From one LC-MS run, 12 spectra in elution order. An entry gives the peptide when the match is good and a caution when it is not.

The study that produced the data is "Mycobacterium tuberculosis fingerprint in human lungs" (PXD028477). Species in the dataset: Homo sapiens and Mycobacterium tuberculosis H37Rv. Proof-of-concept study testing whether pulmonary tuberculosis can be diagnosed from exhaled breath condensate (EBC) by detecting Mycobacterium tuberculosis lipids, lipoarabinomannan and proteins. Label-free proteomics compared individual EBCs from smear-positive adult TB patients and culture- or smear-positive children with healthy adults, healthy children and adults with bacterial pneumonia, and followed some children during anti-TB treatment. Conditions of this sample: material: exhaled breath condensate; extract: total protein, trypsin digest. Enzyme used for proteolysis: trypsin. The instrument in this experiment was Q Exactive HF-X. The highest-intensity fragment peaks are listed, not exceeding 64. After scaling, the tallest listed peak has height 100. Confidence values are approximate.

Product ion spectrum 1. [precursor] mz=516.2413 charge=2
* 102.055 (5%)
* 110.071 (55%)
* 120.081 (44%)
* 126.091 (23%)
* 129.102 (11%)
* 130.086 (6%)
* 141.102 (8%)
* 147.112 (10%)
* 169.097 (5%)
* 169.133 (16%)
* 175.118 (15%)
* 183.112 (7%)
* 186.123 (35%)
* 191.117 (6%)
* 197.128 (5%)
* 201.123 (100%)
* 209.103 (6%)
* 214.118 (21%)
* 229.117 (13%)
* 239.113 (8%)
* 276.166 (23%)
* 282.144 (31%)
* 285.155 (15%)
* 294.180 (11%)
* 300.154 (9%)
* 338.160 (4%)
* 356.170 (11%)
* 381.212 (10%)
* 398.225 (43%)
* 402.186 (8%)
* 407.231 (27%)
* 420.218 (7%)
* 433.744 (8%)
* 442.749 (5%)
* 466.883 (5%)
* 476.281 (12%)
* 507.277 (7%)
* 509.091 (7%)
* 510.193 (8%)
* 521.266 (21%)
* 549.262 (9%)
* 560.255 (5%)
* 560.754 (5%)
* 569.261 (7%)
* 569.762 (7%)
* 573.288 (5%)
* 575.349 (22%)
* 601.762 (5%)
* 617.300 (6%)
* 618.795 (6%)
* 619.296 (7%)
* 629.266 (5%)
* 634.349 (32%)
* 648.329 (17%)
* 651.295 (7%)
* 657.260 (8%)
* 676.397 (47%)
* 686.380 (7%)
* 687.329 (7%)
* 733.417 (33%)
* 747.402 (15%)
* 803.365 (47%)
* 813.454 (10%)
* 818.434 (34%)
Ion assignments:
* 147.112 = y1
* 294.180 = y2
* 617.300 = y4
* 803.365 = y6
* 402.186 = y6^2
* 229.117 = b2
* 129.102 = y1-18
* 130.086 = y1-17
* 201.123 = a2
* 282.144 = internal LGE-18
* 300.154 = internal LGE
* 510.193 = internal GEEH(+57.02)
* 102.055 = imm(E)
* 110.071 = imm(H)
* 120.081 = imm(F)
ID: DLGEEH(+57.02)FK, probability 0.40 or DLGEE(+57.02)HFK, probability 0.05
The fragments leave the site open.

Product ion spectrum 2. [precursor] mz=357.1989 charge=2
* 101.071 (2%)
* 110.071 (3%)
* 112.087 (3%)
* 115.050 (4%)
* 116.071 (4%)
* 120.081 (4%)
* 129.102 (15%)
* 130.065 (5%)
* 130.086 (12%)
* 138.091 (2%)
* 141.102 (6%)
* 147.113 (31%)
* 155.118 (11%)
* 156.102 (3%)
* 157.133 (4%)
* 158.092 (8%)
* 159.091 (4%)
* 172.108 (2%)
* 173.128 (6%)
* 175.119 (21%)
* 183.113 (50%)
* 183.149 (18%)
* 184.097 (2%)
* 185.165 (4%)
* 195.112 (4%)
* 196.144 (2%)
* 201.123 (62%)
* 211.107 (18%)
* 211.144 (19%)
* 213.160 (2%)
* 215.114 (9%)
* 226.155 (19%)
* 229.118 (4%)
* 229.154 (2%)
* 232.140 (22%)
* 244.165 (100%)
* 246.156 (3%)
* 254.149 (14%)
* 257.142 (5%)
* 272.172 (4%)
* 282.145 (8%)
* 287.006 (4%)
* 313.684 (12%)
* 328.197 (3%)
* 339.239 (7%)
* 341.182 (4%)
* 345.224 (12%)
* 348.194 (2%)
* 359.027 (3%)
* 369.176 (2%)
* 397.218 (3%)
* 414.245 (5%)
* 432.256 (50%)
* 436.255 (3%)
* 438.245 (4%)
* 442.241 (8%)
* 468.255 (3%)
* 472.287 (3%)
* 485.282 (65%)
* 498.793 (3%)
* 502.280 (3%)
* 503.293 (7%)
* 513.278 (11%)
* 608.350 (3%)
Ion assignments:
* 175.119 = y1
* 232.140 = y2
* 345.224 = y3
* 432.256 = y4
* 503.293 = y5
* 211.107 = b2
* 282.145 = b3
* 369.176 = b4
* 158.092 = y1-17
* 215.114 = y2-17
* 328.197 = y3-17
* 414.245 = y4-18
* 485.282 = y5-18
* 183.113 = a2
* 254.149 = a3
* 341.182 = a4
* 348.194 = parent-18^2
* 112.087 = imm(R-17)
ID: D(-18.01)LASLGR, probability 0.30 or DLAS(-18.01)LGR, probability 0.25
The fragments leave the site open.

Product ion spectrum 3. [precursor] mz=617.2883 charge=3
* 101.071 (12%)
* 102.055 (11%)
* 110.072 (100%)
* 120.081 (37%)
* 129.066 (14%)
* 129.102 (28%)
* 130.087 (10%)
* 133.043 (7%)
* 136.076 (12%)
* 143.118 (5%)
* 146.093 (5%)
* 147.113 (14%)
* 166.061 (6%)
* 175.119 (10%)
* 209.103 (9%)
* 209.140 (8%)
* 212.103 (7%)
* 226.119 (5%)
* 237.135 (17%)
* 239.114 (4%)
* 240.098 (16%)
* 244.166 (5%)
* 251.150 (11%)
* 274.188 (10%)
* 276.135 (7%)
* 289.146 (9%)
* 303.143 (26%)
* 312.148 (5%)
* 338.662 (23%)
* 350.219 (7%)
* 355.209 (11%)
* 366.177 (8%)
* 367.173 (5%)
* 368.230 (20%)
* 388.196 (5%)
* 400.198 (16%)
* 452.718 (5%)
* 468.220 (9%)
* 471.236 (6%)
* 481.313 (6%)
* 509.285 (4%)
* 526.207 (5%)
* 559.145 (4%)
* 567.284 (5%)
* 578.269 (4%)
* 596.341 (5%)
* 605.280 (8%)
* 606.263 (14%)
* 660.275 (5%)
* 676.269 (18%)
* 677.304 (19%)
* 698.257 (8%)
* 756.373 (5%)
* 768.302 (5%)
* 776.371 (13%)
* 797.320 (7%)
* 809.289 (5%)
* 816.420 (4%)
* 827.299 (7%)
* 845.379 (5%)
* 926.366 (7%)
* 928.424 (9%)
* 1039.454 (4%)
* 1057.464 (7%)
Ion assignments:
* 368.230 = y3
* 481.313 = y4
* 596.341 = y5
* 756.373 = y6
* 928.424 = y8
* 1057.464 = y9
* 312.148 = b5^2
* 350.219 = y3-18
* 1039.454 = y9-18
* 239.114 = b2-18
* 240.098 = b2-17
* 468.220 = b4-18
* 605.280 = b5-18
* 606.263 = b5-17
* 303.143 = b5-18^2
* 677.304 = b6-17
* 338.662 = b6-18^2
* 776.371 = b7-17
* 388.196 = b7-18^2
* 452.718 = b8-18^2
* 676.269 = b12-18^2
* 101.071 = a1
* 209.103 = internal HA
* 209.140 = internal HV-28
* 237.135 = internal HV
* 251.150 = internal IH
* 366.177 = internal DIH
* 367.173 = internal TQH
* 526.207 = internal C(+57.02)DIH
* 102.055 = imm(E)
* 110.072 = imm(H)
* 133.043 = imm(C(cam))
ID: QQTQHAVEGDC(+57.02)DIHVL, probability 0.90
PTMs: carbamidomethylation on C11; Protein match: Alpha-2-HS-glycoprotein (AHSG, P12763)

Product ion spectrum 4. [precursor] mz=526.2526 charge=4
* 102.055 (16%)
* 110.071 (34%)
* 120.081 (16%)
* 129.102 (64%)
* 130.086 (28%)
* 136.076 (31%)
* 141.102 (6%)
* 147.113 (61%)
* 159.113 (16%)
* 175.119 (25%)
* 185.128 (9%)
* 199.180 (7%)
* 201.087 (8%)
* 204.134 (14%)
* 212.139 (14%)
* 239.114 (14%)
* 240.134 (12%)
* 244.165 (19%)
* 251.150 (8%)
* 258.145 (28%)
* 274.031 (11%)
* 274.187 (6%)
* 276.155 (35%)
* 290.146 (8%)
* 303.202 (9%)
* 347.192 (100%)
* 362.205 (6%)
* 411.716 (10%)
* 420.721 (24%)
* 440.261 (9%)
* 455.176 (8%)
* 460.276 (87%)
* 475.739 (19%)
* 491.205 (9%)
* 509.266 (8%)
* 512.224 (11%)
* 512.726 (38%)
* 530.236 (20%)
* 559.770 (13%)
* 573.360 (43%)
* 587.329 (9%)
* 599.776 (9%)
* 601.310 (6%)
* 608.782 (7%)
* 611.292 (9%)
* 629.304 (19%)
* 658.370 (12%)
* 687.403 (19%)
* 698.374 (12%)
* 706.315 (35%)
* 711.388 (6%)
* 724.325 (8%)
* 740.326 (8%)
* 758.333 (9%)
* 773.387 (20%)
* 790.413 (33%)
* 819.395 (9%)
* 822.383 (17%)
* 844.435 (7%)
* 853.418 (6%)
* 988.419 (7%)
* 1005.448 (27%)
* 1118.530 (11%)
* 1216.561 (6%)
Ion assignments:
* 147.113 = y1
* 204.134 = y2
* 303.202 = y3
* 440.261 = y4
* 587.329 = y5
* 658.370 = y6
* 844.435 = y8
* 1216.561 = y12
* 608.782 = y12^2
* 239.114 = b2
* 530.236 = b5
* 629.304 = b6
* 758.333 = b16^2
* 129.102 = y1-18
* 130.086 = y1-17
* 599.776 = y12-18^2
* 512.224 = b5-18
* 611.292 = b6-18
* 601.310 = a6
* 240.134 = internal VAS-18
* 258.145 = internal VAS
* 102.055 = imm(E)
* 110.071 = imm(H)
* 120.081 = imm(F)
ID: HTFSGVASVES(-18.01)SSGEAFHVGK, probability 0.25 or HTFSGVASVESS(-18.01)SGEAFHVGK, probability 0.25 or HTFSGVASVESSS(-18.01)GEAFHVGK, probability 0.20 or HTFSGVASVE(-18.01)SSSGEAFHVGK, probability 0.15
The fragments leave the site open.
Protein match: Alpha-2-HS-glycoprotein (AHSG, P12763)

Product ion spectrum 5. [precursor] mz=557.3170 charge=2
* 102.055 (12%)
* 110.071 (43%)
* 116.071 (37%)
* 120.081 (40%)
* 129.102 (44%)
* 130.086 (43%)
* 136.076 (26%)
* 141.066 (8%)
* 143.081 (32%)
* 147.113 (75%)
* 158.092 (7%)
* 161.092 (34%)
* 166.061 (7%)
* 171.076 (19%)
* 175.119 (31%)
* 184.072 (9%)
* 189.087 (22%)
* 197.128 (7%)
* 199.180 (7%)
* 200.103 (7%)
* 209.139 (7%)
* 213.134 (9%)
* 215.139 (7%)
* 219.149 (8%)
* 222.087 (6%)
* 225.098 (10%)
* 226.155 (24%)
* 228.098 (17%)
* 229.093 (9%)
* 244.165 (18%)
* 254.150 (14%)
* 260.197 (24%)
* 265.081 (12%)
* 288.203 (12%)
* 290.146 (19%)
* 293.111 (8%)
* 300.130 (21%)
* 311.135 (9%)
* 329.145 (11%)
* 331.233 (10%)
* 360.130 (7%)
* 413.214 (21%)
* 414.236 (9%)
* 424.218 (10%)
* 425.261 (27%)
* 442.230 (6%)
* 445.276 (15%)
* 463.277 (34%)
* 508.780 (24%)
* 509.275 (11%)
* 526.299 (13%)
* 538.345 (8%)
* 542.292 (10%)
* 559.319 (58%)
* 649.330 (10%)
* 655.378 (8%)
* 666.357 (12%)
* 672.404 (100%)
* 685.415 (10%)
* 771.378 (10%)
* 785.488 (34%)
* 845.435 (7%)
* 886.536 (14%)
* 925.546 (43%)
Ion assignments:
* 147.113 = y1
* 260.197 = y2
* 331.233 = y3
* 445.276 = y4
* 559.319 = y5
* 672.404 = y6
* 785.488 = y7
* 925.546 = y9
* 463.277 = y9^2
* 189.087 = b2
* 329.145 = b4
* 442.230 = b5
* 129.102 = y1-18
* 130.086 = y1-17
* 542.292 = y5-17
* 655.378 = y6-17
* 171.076 = b2-18
* 228.098 = b3-18
* 311.135 = b4-18
* 424.218 = b5-18
* 161.092 = a2
* 414.236 = a5
* 141.066 = internal GT(-18.01)
* 197.128 = internal T(-18.01)L
* 229.093 = internal NN
* 254.150 = internal GT(-18.01)L
* 300.130 = internal NNA
* 413.214 = internal LNNA
ID: STGT(-18.01)LLNNAIK, probability 0.80

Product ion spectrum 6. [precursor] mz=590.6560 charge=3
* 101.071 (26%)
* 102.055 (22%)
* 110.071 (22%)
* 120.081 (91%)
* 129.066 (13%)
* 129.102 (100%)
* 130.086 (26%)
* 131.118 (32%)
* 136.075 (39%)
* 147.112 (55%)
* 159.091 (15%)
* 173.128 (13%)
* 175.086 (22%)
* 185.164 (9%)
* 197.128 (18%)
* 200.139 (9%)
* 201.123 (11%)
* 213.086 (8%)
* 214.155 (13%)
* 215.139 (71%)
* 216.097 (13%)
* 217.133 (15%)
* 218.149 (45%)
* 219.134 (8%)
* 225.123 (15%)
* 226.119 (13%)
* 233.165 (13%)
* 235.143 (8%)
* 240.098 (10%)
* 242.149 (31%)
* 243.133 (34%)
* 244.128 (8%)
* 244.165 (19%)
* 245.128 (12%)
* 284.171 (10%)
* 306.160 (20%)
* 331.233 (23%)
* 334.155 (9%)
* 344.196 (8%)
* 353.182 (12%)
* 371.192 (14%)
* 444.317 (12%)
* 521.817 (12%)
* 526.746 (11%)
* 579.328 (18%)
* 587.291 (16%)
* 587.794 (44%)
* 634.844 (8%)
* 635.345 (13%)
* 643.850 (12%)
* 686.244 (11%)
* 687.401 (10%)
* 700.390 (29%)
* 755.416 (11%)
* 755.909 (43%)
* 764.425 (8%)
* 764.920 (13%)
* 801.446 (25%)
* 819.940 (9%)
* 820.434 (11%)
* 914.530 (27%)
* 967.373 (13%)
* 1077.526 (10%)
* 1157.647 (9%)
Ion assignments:
* 147.112 = y1
* 218.149 = y2
* 331.233 = y3
* 444.317 = y4
* 687.401 = y6
* 801.446 = y7
* 914.530 = y8
* 521.817 = y9^2
* 1157.647 = y10
* 579.328 = y10^2
* 643.850 = y11^2
* 700.390 = y12^2
* 764.920 = y13^2
* 242.149 = b2
* 371.192 = b3
* 129.102 = y1-18
* 130.086 = y1-17
* 200.139 = y2-18
* 201.123 = y2-17
* 634.844 = y11-18^2
* 755.909 = y13-18^2
* 819.940 = y14-18^2
* 820.434 = y14-17^2
* 225.123 = b2-17
* 353.182 = b3-18
* 214.155 = a2
* 101.071 = imm(Q)
* 102.055 = imm(E)
ID: LQQ(+0.98)LEDKLNNELLAK, probability 0.80 or LQ(+0.98)QLEDKLNNELLAK, probability 0.15
The fragments leave the site open.
Protein match: Alpha-1-antiproteinase (SERPINA1, P34955)

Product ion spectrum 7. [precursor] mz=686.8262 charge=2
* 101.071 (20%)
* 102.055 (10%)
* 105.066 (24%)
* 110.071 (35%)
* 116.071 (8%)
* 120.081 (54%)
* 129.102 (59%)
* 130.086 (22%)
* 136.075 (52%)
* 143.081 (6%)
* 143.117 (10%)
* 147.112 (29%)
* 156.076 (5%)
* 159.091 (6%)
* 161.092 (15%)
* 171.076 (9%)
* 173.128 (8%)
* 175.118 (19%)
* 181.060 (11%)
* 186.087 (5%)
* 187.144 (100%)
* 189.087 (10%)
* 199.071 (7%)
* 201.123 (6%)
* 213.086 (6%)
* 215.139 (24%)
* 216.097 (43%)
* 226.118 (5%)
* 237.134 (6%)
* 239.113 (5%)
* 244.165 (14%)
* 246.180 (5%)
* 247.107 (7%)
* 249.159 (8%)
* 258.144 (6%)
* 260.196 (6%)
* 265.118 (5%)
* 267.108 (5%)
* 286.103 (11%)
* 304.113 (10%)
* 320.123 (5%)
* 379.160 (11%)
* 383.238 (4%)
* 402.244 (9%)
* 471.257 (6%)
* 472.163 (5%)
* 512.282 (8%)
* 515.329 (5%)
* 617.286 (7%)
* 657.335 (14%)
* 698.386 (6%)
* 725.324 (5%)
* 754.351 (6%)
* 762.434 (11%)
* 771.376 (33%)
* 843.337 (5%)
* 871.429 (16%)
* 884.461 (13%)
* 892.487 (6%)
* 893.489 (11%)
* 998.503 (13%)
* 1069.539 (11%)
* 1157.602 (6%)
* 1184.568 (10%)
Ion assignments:
* 147.112 = y1
* 260.196 = y2
* 471.257 = y4
* 657.335 = y5
* 771.376 = y6
* 884.461 = y7
* 998.503 = y8
* 1069.539 = y9
* 1184.568 = y10
* 189.087 = b2
* 304.113 = b3
* 129.102 = y1-18
* 130.086 = y1-17
* 754.351 = y6-17
* 171.076 = b2-18
* 286.103 = b3-18
* 472.163 = b5-17
* 161.092 = a2
* 159.091 = imm(W)
ID: TSDANINWN(-17.03)NLK, probability 0.35 or TSDANINWNN(-17.03)LK, probability 0.35
The fragments leave the site open.

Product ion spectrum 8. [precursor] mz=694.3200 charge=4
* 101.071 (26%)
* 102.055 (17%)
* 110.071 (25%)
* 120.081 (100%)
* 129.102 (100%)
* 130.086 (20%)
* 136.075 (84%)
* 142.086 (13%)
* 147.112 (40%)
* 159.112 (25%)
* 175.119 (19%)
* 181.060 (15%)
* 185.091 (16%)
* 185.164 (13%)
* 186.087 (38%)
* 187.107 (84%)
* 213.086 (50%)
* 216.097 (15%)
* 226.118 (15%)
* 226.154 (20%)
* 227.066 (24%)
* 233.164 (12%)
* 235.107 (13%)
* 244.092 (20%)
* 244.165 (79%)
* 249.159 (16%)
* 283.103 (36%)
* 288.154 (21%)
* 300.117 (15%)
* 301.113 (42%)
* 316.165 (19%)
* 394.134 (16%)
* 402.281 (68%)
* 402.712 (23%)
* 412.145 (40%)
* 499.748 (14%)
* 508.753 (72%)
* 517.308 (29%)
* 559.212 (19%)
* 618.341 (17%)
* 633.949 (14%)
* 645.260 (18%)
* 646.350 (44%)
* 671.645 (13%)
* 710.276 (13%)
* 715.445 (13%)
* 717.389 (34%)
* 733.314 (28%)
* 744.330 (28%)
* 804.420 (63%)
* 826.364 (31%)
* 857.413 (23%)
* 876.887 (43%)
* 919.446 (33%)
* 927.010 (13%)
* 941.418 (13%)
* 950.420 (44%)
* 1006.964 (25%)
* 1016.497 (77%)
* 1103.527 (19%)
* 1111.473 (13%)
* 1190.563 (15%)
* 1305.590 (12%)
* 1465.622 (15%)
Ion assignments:
* 147.112 = y1
* 402.281 = y3
* 517.308 = y4
* 646.350 = y5
* 717.389 = y6
* 804.420 = y7
* 402.712 = y7^2
* 919.446 = y8
* 1016.497 = y9
* 508.753 = y9^2
* 1103.527 = y10
* 1190.563 = y11
* 1305.590 = y12
* 1465.622 = y13
* 733.314 = y13^2
* 826.364 = y14^2
* 876.887 = y15^2
* 950.420 = y16^2
* 633.949 = y16^3
* 1006.964 = y17^2
* 671.645 = y17^3
* 244.092 = b2
* 301.113 = b3
* 129.102 = y1-18
* 130.086 = y1-17
* 499.748 = y9-18^2
* 941.418 = y16-18^2
* 227.066 = b2-17
* 283.103 = b3-18
* 412.145 = b4-17
* 559.212 = b5-17
* 645.260 = b6-18
* 744.330 = b7-18
* 857.413 = b8-18
* 101.071 = a1
* 216.097 = a2
* 159.112 = internal SV-28
* 185.091 = internal SP
* 186.087 = internal GQ
* 187.107 = internal SV
* 213.086 = internal PD
* 235.107 = internal FS
* 288.154 = internal TK(+58.01)
* 300.117 = internal SPD
* 102.055 = imm(E)
* 120.081 = imm(F)
ID: QDGQFSVLFTK(+58.01)C(+57.02)DSSPDSAEDVRK, probability 0.75

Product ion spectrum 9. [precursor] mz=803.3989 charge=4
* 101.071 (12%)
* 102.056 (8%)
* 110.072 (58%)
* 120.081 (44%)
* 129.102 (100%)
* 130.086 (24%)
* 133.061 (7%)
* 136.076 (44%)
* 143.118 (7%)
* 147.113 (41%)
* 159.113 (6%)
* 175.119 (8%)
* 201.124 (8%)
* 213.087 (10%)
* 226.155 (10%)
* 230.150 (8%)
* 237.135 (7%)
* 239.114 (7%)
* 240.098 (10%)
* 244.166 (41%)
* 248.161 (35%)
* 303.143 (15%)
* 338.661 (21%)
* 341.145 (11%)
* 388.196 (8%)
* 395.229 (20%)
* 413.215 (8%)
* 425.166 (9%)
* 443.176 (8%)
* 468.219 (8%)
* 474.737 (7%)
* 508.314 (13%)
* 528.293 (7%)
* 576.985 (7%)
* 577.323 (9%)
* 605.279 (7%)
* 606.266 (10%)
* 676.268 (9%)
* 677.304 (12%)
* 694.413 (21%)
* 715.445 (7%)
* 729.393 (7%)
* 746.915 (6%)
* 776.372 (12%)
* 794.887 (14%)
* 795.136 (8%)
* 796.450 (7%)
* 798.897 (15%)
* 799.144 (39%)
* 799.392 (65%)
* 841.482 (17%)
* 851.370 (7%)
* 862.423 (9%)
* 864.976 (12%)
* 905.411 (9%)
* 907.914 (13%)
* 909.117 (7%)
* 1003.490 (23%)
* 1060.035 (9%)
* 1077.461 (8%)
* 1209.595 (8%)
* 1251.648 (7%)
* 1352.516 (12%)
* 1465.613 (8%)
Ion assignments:
* 147.113 = y1
* 248.161 = y2
* 395.229 = y3
* 508.314 = y4
* 694.413 = y6
* 841.482 = y7
* 1251.648 = y11
* 746.915 = y13^2
* 796.450 = y14^2
* 864.976 = y15^2
* 576.985 = y15^3
* 1209.595 = y21^2
* 909.117 = y24^3
* 129.102 = y1-18
* 130.086 = y1-17
* 230.150 = y2-18
* 239.114 = b2-18
* 240.098 = b2-17
* 341.145 = b3-17
* 468.219 = b4-18
* 605.279 = b5-18
* 606.266 = b5-17
* 303.143 = b5-18^2
* 677.304 = b6-17
* 338.661 = b6-18^2
* 776.372 = b7-17
* 388.196 = b7-18^2
* 905.411 = b8-17
* 1077.461 = b10-17
* 1352.516 = b12-17
* 676.268 = b12-18^2
* 1465.613 = b13-17
* 851.370 = b15-17^2
* 907.914 = b16-17^2
* 101.071 = a1
* 798.897 = parent-18^4
* 799.144 = parent-17^4
* 237.135 = internal HV
* 102.056 = imm(E)
* 110.072 = imm(H)
* 120.081 = imm(F)
* 577.323 = y15^3 13C
* 799.392 = parent-17^4 13C
ID: QQTQHAVEGDC(+57.02)DIHVLKQD(-18.01)GQFSVLFTK, probability 0.35

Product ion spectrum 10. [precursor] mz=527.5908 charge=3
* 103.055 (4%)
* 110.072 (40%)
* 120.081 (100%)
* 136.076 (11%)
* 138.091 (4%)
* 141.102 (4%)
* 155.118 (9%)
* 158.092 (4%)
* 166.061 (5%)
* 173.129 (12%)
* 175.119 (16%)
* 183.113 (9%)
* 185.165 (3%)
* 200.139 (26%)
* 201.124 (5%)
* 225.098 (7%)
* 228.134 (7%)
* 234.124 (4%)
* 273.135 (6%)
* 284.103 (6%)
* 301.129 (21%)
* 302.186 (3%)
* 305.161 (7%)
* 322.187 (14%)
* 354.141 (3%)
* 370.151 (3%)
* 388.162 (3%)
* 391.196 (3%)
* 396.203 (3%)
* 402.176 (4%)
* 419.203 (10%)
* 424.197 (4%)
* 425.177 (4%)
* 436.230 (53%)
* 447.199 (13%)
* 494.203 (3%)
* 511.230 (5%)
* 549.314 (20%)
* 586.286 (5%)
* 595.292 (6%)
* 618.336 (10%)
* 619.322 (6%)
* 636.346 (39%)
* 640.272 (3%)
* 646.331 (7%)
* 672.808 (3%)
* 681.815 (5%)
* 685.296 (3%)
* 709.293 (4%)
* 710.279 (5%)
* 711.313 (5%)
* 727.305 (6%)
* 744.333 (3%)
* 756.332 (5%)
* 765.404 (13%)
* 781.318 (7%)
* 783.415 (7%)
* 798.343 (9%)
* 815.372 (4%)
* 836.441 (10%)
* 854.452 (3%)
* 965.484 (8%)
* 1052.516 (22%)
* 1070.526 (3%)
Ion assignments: none
ID: none found

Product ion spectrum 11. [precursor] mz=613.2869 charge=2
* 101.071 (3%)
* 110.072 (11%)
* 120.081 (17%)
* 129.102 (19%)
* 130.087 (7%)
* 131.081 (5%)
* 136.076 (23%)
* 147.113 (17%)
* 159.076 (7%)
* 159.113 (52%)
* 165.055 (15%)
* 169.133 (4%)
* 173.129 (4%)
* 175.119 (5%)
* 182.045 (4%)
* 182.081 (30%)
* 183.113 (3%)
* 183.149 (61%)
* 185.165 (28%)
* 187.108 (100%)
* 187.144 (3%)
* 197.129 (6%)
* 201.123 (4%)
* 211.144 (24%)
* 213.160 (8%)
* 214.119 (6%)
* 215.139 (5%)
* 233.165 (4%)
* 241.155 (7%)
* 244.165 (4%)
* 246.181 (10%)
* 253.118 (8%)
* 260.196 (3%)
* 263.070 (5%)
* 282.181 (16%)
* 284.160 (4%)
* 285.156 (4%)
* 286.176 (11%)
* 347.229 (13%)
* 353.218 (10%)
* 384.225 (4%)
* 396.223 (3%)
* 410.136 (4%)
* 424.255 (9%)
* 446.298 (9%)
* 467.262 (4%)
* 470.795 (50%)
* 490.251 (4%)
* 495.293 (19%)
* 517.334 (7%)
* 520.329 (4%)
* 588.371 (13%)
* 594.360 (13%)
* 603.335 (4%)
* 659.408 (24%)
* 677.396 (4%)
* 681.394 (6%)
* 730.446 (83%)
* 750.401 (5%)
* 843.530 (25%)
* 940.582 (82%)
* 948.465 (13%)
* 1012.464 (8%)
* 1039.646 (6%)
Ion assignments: none
ID: no confident match

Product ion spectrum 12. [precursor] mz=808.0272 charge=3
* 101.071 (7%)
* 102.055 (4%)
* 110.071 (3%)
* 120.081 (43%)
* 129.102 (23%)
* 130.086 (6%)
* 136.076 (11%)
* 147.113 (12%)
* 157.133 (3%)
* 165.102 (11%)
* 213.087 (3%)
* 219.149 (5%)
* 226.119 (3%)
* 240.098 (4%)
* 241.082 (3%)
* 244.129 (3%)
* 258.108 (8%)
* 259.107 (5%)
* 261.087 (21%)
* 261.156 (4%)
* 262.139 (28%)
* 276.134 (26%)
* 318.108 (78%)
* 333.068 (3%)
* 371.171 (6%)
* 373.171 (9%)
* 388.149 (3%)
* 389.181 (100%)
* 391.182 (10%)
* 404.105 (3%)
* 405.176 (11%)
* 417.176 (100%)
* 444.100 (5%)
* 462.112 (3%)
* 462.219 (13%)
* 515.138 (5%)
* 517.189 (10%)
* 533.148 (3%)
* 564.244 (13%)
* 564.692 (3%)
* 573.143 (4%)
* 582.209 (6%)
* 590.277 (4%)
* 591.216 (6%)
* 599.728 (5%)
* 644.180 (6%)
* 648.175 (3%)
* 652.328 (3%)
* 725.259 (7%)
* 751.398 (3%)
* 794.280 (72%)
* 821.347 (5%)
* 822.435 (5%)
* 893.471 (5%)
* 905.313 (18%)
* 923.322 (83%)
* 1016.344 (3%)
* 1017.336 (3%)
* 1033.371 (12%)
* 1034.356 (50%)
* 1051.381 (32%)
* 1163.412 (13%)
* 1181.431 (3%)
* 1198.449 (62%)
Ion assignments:
* 147.113 = y1
* 261.156 = y2
* 652.328 = y5
* 751.398 = y6
* 822.435 = y7
* 893.471 = y8
* 1017.336 = b9
* 129.102 = y1-18
* 130.086 = y1-17
* 244.129 = y2-17
* 102.055 = a1
* 101.071 = imm(Q)
* 136.076 = imm(Y)
ID: EP(+15.99)AC(+57.02)DDPDTEQAALAAVDYINK, probability 0.20 or EPAC(+57.02)DDP(+15.99)DTEQAALAAVDYINK, probability 0.15
The fragments leave the site open.